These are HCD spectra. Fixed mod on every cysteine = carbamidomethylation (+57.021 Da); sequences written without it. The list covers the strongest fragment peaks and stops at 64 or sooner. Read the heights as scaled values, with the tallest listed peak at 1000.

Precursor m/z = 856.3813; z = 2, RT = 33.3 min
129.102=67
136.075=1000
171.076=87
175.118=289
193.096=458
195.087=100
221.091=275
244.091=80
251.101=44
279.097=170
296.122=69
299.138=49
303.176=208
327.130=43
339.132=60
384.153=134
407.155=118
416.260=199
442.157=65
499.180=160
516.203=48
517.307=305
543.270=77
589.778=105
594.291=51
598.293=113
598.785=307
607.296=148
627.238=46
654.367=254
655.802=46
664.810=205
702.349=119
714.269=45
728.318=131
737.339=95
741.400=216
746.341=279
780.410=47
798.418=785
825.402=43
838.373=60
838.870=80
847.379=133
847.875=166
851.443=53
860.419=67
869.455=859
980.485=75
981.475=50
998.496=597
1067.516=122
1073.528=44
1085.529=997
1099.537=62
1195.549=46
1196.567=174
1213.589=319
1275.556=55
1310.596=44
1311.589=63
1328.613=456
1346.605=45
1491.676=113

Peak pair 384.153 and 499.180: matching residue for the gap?
Spacing 115.027 -> asparagine (N) with deamidation, residue mass 115.027.

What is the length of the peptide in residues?
Residue count: 15.

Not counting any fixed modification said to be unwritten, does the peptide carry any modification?
Yes, the peptide bears deamidation on N4.

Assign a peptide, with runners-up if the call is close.
#1 GYYN(+0.98)QSEAGSHTIQR	99%

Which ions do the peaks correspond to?
136.075 immonium Y; 175.118 y1; 193.096 a2; 221.091 b2; 244.091 N(+0.98)Q internal; 251.101 YN(+0.98)-CO internal; 279.097 YN(+0.98) internal; 299.138 YY-CO internal; 303.176 y2; 327.130 YY internal; 384.153 b3; 407.155 YN(+0.98)Q internal; 416.260 y3; 442.157 YYN(+0.98) internal; 499.180 b4; 517.307 y4; 543.270 y10++; 598.293 y11-H2O++; 598.785 y11-NH3++; 607.296 y11++; 627.238 b5; 654.367 y5; 655.802 y12-H2O++; 664.810 y12++; 714.269 b6; 737.339 y13-H2O++; 741.400 y6; 746.341 y13++; 780.410 y7-H2O; 798.418 y7; 847.379 prec-H2O++; 847.875 prec-NH3++; 851.443 y8-H2O; 869.455 y8; 980.485 y9-H2O; 981.475 y9-NH3; 998.496 y9; 1067.516 y10-H2O; 1085.529 y10; 1196.567 y11-NH3; 1213.589 y11; 1310.596 y12-H2O; 1311.589 y12-NH3; 1328.613 y12; 1491.676 y13

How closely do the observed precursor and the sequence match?
A theoretical m/z of 856.3872 puts the error at -6.8 ppm.